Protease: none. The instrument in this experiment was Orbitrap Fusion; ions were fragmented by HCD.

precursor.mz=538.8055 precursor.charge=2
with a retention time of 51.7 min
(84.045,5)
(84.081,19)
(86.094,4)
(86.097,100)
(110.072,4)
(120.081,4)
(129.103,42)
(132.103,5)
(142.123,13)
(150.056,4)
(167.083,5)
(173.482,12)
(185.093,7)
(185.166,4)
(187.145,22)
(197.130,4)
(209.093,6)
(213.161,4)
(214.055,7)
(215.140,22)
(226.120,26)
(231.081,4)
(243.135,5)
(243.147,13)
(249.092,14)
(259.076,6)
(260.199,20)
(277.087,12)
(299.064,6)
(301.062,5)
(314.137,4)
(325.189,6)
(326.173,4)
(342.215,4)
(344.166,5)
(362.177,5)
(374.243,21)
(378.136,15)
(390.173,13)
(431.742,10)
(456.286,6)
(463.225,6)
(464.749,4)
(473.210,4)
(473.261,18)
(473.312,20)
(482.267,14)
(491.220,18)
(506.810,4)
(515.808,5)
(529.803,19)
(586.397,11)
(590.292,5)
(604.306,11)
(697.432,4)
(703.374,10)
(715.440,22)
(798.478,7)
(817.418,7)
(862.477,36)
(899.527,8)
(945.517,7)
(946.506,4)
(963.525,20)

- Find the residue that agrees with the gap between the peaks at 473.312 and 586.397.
  Gap: 113.085 | Match: leucine or isoleucine (L/I) | Residue mass: 113.084

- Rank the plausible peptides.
  1. ITM[Oxidation]EIVNKL	confident

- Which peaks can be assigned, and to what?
  Imm-E-H2O (84.045) | Imm-K-NH3 (84.081) | Imm-L/I (86.097) | y1 (132.103) | int IV-CO (185.166) | a2 (187.145) | b2-H2O (197.130) | int IV (213.161) | b2 (215.140) | int TM[Oxidation]-H2O (231.081) | int EI (243.135) | int NK (243.147) | int TM[Oxidation] (249.092) | int M[Oxidation]E-H2O (259.076) | y2 (260.199) | int M[Oxidation]E (277.087) | int VNK (342.215) | b3-H2O (344.166) | b3 (362.177) | y3 (374.243) | int TM[Oxidation]E (378.136) | int M[Oxidation]EI (390.173) | y7^2+ (431.742) | y4-NH3 (456.286) | a4 (463.225) | b8-NH3^2+ (464.749) | b4-H2O (473.210) | b8^2+ (473.261) | y4 (473.312) | y8^2+ (482.267) | b4 (491.220) | precursor-CH4SO^2+ (506.810) | precursor-H2O^2+ (529.803) | y5 (586.397) | b5 (604.306) | y6-H2O (697.432) | b6 (703.374) | y6 (715.440) | y7-CH4SO (798.478) | b7 (817.418) | y7 (862.477) | y8-CH4SO (899.527) | b8 (945.517) | y8-NH3 (946.506) | y8 (963.525)

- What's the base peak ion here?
  Ion Imm-L/I is the peak at m/z 86.097: the immonium ion of leucine or isoleucine.

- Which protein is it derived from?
  Midasin (MDN1, Q9NU22), residues 2166 to 2174.

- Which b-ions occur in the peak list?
  b2, b3, b4, b5, b6, b7 and b8.